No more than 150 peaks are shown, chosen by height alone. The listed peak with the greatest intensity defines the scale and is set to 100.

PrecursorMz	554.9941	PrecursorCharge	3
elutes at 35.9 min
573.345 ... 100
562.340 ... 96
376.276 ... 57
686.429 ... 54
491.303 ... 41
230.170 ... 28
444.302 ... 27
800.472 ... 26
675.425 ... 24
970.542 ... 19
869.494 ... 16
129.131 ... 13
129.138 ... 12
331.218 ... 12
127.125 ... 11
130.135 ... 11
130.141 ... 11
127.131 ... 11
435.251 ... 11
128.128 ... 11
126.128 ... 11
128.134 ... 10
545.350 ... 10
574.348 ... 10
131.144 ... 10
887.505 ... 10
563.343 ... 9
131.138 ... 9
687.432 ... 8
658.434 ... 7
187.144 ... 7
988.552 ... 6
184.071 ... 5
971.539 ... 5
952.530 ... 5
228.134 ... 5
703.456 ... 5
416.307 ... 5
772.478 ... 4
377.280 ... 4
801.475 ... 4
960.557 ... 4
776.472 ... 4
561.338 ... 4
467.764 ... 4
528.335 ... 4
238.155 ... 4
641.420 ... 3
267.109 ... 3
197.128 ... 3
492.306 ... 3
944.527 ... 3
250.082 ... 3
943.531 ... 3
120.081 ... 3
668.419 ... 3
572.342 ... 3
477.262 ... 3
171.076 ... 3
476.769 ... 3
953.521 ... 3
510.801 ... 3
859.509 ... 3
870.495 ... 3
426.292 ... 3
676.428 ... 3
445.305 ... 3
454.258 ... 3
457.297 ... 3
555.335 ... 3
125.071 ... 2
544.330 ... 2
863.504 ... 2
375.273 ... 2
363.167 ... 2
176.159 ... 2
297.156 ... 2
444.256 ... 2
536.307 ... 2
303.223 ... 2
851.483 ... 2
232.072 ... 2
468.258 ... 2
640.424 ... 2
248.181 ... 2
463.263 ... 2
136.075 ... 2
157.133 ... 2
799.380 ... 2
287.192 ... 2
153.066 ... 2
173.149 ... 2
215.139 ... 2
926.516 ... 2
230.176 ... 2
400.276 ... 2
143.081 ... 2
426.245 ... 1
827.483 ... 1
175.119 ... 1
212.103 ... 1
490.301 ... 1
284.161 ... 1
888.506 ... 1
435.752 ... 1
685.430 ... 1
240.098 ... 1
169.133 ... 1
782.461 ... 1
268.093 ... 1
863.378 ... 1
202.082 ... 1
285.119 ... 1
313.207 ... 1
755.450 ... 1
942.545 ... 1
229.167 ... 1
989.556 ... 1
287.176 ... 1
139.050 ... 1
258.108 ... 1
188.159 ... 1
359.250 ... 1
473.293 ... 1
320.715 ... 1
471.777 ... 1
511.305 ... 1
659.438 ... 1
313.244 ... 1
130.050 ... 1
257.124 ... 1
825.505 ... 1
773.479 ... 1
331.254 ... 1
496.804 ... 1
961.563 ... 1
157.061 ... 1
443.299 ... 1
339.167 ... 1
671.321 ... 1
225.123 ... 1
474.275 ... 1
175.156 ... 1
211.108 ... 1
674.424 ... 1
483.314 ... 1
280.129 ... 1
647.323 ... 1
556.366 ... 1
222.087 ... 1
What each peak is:
376.276 y1 +K[+229.1629]
491.303 y2 +D
562.340 y3 +A
675.425 y4 +I
776.472 y5 +T
863.504 y6 +S
331.218 b1 +[+229.1629]-T
444.302 b2 +I
573.345 b3 +E
686.429 b4 +L
800.472 b5 +N
887.505 b6 +S
988.552 b7 +T
359.250 y1-NH3
473.293 y2-H2O
474.275 y2-NH3
544.330 y3-H2O
426.292 b2-H2O
668.419 b4-H2O
782.461 b5-H2O
869.494 b6-H2O
970.542 b7-H2O
303.223 a1
416.307 a2
545.350 a3
658.434 a4
772.478 a5
859.509 a6
960.557 a7
184.071 NS-H2O internal
187.144 TI-CO internal
197.128 TI-H2O internal
202.082 NS internal
215.139 TI internal
228.134 LN internal
230.170 whole tag
126.128 reporter
127.125 reporter
127.131 reporter
128.128 reporter
128.134 reporter
129.131 reporter
129.138 reporter
130.135 reporter
130.141 reporter
131.138 reporter
131.144 reporter
377.280 y1 isotope
445.305 b2 isotope
492.306 y2 isotope
563.343 y3 isotope
574.348 b3 isotope
659.438 a4 isotope
676.428 y4 isotope
687.432 b4 isotope
773.479 a5 isotope
801.475 b5 isotope
870.495 b6-H2O isotope
888.506 b6 isotope
961.563 a7 isotope
971.539 b7-H2O isotope
989.556 b7 isotope
Call: [+229.1629]-TIELNSTIADK[+229.1629] (99%)
Molecular formula: C67[13C]8H129N15[15N]2O24
Calculated mass: 1661.9605 Da
Explained intensity: 82%
Bond coverage: 10 of 10
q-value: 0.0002
Protein match: Protein piccolo (Pclo, Q9JKS6)
Position in protein: 1616-1626
Taxon: Rattus norvegicus
Measured neutral mass: 1661.960 Da

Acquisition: The sample was obtained from Rattus norvegicus. The sample: material: whole brain. The digestion used trypsin. Note that the data were acquired on Orbitrap Fusion with HCD fragmentation.